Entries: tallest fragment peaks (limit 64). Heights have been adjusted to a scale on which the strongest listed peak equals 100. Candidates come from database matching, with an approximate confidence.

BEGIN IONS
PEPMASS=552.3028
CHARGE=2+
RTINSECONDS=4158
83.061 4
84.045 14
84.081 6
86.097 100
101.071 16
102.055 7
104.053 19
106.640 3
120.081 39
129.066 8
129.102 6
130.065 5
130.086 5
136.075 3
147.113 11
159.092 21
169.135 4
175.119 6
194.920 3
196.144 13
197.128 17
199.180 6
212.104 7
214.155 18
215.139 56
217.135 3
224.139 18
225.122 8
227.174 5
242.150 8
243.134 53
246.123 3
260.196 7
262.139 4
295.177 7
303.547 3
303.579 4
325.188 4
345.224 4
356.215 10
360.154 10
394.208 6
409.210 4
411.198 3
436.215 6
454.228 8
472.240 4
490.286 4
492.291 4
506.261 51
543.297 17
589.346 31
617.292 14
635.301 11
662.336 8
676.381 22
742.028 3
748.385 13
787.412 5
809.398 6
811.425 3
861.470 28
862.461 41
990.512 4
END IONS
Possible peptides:
1) QLWSPFGLR	99%
Modifications: none; Chemical formula: C53H78N14O12; Precursor error: -1.2 ppm; Intensity explained: 45%; Bonds covered: 6 of 8; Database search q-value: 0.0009; Protein match: Mannosyl-oligosaccharide glucosidase (MOGS, A0A3Q1M9D9); Residues: 723-731; Species: Bos taurus; Measured neutral mass: 1102.591 Da; Stretches of unproven order: Q1-L2, G7-L8
Peak identities:
- L/I immonium, 86.097
- y7, 862.461
- F immonium, 120.081
- y5, 589.346
- y6, 676.381
- W immonium, 159.092
- a2, 214.155
- b2-H2O, 224.139
- p-H2O^2+, 543.297
- a1, 101.071
- Q-NH3 immonium, 84.045
- b2, 242.150
- b2-NH3, 225.122
- y5^2+, 295.177
- y1, 175.119
- y4, 492.291
- y3, 345.224
- b3-NH3, 411.198

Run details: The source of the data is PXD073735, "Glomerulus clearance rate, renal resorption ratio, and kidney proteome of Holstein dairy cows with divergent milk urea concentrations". The analysed material came from Bos taurus. The sample: strain: German Holstein; material: kidney cortex and medulla; medium: total mixed ration, 15% crude protein. The sample was digested using trypsin. Acquisition was done on Q Exactive HF.